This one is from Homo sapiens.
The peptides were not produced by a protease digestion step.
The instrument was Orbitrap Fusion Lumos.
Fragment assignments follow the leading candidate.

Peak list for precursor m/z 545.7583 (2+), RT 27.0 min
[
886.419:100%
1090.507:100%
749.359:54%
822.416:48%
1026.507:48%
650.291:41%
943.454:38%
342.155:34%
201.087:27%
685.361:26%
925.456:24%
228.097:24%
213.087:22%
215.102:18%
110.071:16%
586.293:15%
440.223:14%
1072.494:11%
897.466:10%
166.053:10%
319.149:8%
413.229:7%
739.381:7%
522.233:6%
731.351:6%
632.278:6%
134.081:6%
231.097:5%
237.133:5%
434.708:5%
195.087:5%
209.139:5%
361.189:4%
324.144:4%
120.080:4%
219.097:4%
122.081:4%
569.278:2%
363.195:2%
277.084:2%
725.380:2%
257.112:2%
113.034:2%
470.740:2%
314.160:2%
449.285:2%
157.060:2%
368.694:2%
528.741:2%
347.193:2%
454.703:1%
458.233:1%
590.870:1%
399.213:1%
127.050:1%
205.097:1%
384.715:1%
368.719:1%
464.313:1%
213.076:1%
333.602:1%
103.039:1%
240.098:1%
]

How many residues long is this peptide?
Its length is 9 residues.

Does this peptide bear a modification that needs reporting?
Yes (oxidation on M9).

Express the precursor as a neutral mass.
1089.502 Da, i.e. (m/z − 1.00728) × 2.

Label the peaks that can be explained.
y(7) 886.42
prec 1090.51
y(6) 749.36
y(7)-CH4SO 822.42
y(5) 650.29
b(3) 342.16
int(AE) 201.09
y(6)-CH4SO 685.36
b(8) 925.46
imm. H 110.07
y(5)-CH4SO 586.29
a(8) 897.47
y(1) 166.05
y(4) 522.23
y(6)-H2O 731.35
y(5)-H2O 632.28
y(2)-CH4SO 231.10
int(HV) 237.13
y(7)-H2O^2 434.71
int(GH) 195.09
int(HV-CO) 209.14
b(3)-H2O 324.14
imm. F 120.08
b(5) 569.28
b(6)^2 363.20
y(2)-H2O 277.08
b(6) 725.38
a(3) 314.16
y(4)-CH4SO 458.23
b(2) 205.10

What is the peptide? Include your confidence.
FGHVQRAEM[Oxidation] [0.99]